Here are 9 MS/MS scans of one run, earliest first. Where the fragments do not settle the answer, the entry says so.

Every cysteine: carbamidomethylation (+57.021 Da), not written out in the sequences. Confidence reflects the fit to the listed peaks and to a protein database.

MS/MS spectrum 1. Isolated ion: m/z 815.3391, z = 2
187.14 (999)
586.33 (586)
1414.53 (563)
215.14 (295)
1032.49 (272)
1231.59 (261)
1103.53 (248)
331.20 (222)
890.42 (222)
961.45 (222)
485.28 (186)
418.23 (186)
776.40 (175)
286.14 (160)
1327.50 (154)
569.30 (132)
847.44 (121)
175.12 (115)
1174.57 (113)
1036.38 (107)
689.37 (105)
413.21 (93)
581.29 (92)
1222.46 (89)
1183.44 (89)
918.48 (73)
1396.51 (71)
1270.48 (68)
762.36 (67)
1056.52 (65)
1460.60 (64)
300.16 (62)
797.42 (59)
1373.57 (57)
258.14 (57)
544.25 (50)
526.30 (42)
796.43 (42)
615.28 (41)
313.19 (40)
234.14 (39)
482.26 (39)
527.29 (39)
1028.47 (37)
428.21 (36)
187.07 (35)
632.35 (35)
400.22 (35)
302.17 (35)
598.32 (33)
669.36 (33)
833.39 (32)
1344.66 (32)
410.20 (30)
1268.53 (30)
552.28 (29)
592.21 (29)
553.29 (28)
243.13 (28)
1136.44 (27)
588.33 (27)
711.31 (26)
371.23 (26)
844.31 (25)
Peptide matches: unidentified

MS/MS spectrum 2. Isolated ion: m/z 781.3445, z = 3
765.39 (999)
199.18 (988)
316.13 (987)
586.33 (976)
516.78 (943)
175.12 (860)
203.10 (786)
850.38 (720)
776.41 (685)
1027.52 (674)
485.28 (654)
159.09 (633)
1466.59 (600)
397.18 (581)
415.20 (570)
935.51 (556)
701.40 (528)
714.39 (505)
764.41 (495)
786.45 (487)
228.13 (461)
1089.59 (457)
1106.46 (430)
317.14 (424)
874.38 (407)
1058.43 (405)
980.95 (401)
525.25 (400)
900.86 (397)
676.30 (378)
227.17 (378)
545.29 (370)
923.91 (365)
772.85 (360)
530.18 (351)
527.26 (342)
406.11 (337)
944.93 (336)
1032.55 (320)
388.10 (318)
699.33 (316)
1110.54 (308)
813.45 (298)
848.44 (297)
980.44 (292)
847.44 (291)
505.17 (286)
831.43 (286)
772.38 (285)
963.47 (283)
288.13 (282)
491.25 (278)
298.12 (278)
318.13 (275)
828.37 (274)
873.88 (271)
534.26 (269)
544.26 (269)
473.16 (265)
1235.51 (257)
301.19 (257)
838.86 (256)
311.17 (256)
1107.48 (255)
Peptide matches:
1) IIDSLGNYGSSEYDEWSNHR: probable, 90%
Residues the ladder does not order: D3-L5, G6-Y8, G9-S11, Y13-D14, W16-H19
Explained peaks:
| m/z | ion |
|---|---|
| 175.12 | y1 |
| 699.33 | y5 |
| 828.37 | y6 |
| 1106.46 | y8 |
| 1235.51 | y9 |
| 1466.59 | y12 |
| 900.86 | y15++ |
| 1058.43 | y18++ |
| 227.17 | b2 |
| 199.18 | a2 |
| 159.09 | imm W |

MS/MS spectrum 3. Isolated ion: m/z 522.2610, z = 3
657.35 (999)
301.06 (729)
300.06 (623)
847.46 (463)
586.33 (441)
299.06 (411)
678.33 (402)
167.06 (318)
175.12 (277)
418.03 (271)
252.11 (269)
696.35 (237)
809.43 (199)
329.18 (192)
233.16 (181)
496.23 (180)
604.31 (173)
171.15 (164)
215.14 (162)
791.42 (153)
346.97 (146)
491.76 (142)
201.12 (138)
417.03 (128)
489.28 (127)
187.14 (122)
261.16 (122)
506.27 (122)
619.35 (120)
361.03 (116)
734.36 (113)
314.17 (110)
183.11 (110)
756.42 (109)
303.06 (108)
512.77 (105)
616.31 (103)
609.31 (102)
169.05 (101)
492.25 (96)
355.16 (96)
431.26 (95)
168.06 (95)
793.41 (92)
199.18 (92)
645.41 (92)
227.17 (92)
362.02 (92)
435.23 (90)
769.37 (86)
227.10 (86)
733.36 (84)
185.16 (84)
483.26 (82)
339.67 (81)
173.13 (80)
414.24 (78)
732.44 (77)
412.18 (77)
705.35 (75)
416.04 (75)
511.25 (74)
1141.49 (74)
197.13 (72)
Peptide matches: no reliable match

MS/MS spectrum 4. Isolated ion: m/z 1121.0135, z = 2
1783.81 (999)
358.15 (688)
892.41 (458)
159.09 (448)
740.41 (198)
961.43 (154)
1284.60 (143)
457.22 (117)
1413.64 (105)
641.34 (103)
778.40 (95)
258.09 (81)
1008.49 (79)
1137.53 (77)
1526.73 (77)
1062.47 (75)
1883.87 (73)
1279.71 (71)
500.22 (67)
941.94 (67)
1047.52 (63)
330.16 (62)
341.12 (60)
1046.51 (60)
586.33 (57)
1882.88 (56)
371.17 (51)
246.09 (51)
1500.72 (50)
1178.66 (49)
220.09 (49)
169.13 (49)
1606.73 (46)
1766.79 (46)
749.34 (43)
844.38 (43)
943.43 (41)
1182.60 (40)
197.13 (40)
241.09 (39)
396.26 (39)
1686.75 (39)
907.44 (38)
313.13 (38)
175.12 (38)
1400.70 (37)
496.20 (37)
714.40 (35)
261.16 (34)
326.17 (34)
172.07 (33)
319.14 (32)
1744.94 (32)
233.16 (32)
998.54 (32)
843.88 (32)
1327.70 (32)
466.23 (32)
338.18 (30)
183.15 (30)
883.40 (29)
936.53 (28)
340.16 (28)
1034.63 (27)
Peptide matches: none found

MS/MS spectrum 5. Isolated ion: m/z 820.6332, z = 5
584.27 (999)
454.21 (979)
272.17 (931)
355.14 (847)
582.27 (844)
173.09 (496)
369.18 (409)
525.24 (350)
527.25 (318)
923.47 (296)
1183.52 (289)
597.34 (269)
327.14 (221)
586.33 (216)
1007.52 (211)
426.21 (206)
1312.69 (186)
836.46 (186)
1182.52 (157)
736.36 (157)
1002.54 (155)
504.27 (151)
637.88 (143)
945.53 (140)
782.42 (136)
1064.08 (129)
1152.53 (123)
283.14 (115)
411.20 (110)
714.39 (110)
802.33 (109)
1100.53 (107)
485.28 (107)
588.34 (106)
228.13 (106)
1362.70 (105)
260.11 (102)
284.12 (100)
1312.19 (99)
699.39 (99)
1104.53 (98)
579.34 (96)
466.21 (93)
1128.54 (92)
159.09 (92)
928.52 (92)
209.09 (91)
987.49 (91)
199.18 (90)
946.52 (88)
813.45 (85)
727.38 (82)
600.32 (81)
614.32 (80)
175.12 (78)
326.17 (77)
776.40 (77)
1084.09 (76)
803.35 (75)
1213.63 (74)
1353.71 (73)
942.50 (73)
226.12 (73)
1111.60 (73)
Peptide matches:
1) LHTKPSISPTLVLSNMYQRPDMITPGVDPQGQPLDPR: probable, 90%
Residues the ladder does not order: L1-L11, L13-R19, P20-I23, P25-D28, P29-Q30, G31-Q32, P33-D35
Explained peaks:
| m/z | ion |
|---|---|
| 175.12 | y1 |
| 272.17 | y2 |
| 597.34 | y5 |
| 782.42 | y7 |
| 1007.52 | y9 |
| 504.27 | y9++ |
| 588.34 | b11++ |
| 637.88 | b12++ |
| 1084.09 | b19++ |
| 1312.19 | b23++ |
| 1362.70 | b24++ |
| 579.34 | b11-H2O++ |
| 1353.71 | b24-H2O++ |
| 283.14 | int. PQG |
| 326.17 | int. PLD |
| 369.18 | int. PGVD |
| 411.20 | int. PQGQ |
| 1312.69 | b23++ 13C |

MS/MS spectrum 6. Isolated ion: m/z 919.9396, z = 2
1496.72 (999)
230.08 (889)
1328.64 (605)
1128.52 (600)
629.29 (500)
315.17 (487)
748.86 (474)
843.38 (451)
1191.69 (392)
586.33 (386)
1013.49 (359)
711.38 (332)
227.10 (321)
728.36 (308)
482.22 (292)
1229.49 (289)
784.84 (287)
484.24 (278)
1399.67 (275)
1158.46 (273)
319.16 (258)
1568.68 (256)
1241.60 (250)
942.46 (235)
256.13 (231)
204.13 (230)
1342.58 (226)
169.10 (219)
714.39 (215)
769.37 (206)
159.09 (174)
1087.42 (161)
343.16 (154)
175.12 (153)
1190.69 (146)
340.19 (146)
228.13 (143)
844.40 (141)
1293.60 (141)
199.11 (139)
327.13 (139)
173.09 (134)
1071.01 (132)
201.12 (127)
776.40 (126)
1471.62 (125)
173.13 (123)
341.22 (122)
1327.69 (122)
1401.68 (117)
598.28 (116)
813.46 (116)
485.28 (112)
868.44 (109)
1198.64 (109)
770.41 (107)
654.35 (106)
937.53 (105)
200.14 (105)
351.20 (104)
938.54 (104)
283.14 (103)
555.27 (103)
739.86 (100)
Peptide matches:
1) GGDLPASLDAVDVFYDGK: secure, 99%
Residues the ladder does not order: G1-D3, F14-Y15, G17-K18
Explained peaks:
| m/z | ion |
|---|---|
| 204.13 | y2 |
| 319.16 | y3 |
| 629.29 | y5 |
| 728.36 | y6 |
| 843.38 | y7 |
| 942.46 | y8 |
| 1013.49 | y9 |
| 1128.52 | y10 |
| 1241.60 | y11 |
| 1328.64 | y12 |
| 1399.67 | y13 |
| 1496.72 | y14 |
| 748.86 | y14++ |
| 230.08 | b3 |
| 343.16 | b4 |
| 598.28 | b7 |
| 739.86 | y14-H2O++ |
| 315.17 | a4 |
| 169.10 | int. PA |
| 173.13 | int. SL-CO |
| 201.12 | int. SL |
| 256.13 | int. PAS |
| 484.24 | int. PASLD |
| 555.27 | int. PASLDA |

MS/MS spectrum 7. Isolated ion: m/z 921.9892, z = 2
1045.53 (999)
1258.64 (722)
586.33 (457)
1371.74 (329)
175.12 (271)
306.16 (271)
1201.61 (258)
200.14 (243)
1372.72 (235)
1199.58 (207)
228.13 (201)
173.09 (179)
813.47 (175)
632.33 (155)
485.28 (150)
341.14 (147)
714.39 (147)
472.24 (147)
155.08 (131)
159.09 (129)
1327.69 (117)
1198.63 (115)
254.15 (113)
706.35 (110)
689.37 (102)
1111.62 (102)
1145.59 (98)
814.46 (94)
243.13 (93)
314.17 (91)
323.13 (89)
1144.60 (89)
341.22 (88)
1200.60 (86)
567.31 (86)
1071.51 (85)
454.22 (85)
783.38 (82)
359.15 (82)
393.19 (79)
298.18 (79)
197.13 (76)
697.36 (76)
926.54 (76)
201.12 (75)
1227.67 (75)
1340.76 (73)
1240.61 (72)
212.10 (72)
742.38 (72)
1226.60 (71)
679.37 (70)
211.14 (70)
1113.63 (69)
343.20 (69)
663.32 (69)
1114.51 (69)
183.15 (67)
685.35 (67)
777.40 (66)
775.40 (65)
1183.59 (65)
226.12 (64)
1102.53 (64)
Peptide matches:
1) EASALLGGVPLETIADMR: secure, 99%
Residues the ladder does not order: E1-A4, P10-E12, T13-D16
Explained peaks:
| m/z | ion |
|---|---|
| 175.12 | y1 |
| 306.16 | y2 |
| 706.35 | y6 |
| 1045.53 | y9 |
| 1144.60 | y10 |
| 1201.61 | y11 |
| 1258.64 | y12 |
| 1371.74 | y13 |
| 359.15 | b4 |
| 472.24 | b5 |
| 1183.59 | y11-H2O |
| 341.14 | b4-H2O |
| 454.22 | b5-H2O |
| 567.31 | b6-H2O |
| 173.09 | a2 |
| 183.15 | int. PL-CO |
| 197.13 | int. VP |
| 211.14 | int. PL |
| 228.13 | int. LGG |
| 243.13 | int. LE |
| 254.15 | int. GVP |
| 341.22 | int. LLGG |
| 343.20 | int. ASAL |
| 1145.59 | y10 13C |

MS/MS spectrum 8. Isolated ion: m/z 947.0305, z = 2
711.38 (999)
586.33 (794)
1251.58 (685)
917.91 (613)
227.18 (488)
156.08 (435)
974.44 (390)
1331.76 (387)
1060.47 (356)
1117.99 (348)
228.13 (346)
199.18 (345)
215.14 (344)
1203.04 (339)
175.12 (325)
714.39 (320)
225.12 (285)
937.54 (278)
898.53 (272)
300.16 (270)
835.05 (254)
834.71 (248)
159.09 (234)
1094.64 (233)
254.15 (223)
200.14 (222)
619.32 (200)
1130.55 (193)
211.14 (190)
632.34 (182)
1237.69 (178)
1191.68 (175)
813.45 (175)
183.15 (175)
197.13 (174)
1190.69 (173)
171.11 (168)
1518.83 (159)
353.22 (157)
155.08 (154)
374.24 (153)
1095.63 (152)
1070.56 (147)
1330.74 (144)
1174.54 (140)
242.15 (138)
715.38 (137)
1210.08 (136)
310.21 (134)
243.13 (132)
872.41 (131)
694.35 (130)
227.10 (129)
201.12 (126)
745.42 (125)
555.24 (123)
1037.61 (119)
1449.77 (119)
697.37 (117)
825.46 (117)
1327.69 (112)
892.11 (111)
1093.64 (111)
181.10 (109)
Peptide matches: unassigned

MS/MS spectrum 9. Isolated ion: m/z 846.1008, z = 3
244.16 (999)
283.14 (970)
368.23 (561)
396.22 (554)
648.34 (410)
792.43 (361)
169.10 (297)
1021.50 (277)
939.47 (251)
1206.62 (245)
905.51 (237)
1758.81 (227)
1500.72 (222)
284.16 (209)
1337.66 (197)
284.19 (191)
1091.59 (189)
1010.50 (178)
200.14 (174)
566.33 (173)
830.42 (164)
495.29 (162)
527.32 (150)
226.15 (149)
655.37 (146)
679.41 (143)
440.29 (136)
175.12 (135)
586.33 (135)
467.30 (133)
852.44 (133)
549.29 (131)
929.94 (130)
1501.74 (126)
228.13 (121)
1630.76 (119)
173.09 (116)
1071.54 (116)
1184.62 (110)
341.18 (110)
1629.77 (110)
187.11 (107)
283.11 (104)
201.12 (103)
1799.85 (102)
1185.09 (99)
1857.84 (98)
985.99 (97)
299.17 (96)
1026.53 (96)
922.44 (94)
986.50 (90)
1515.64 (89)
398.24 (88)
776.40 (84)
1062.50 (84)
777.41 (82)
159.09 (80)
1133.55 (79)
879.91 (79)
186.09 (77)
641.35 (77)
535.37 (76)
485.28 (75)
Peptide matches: unknown

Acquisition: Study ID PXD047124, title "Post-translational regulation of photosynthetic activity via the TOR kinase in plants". Species sampled: Nicotiana benthamiana. The sample: material: leaf; treatment: AZD-8055 (TOR inhibitor); dose: 10 µM. Proteins were subjected to digestion with trypsin. Measured on Q Exactive (HCD).